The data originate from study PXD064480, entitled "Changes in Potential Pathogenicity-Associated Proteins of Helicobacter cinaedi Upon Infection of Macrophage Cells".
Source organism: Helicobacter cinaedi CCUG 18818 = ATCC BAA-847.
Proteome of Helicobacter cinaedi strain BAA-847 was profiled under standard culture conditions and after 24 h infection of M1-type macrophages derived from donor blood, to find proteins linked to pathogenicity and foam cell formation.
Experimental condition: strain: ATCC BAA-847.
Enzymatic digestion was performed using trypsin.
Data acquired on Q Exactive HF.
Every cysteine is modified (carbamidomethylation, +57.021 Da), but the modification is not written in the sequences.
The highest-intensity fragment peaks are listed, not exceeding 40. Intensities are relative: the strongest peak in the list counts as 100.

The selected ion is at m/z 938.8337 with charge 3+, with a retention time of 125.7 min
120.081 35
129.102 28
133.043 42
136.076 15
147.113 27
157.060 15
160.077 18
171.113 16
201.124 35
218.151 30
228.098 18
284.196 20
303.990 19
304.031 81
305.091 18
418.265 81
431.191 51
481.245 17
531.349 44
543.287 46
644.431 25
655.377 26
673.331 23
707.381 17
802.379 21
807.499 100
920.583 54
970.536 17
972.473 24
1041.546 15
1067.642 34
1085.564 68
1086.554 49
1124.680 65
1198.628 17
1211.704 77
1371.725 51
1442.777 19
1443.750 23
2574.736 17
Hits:
1) LGIENKPAFDISSACSGFIYLLSLAK (near certain, 99%)
PTMs: only the fixed ones; Theoretical neutral mass: 2813.4674 Da; Error: +4.2 ppm; Share of listed intensity explained: 79%; Source protein: Beta-ketoacyl-[acyl-carrier-protein] synthase III (fabH, A0AAI8QI15); Organism: Helicobacter cinaedi
Fragment assignments:
| m/z | ion |
|---|---|
| 120.081 | F immonium |
| 129.102 | y1-H2O |
| 133.043 | C(cam) immonium |
| 136.076 | Y immonium |
| 147.113 | y1 |
| 171.113 | b2 |
| 201.124 | y2-NH3 |
| 218.151 | y2 |
| 284.196 | b3 |
| 305.091 | CSG internal |
| 418.265 | y4 |
| 431.191 | PAFD internal |
| 481.245 | GFIY internal |
| 531.349 | y5 |
| 543.287 | b10++ |
| 644.431 | y6 |
| 655.377 | b6 |
| 802.379 | b15++ |
| 807.499 | y7 |
| 920.583 | y8 |
| 970.536 | b9 |
| 1067.642 | y9 |
| 1085.564 | b10 |
| 1124.680 | y10 |
| 1198.628 | b11 |
| 1211.704 | y11 |
| 1371.725 | y12 |
| 1442.777 | y13 |
| 1443.750 | b14 |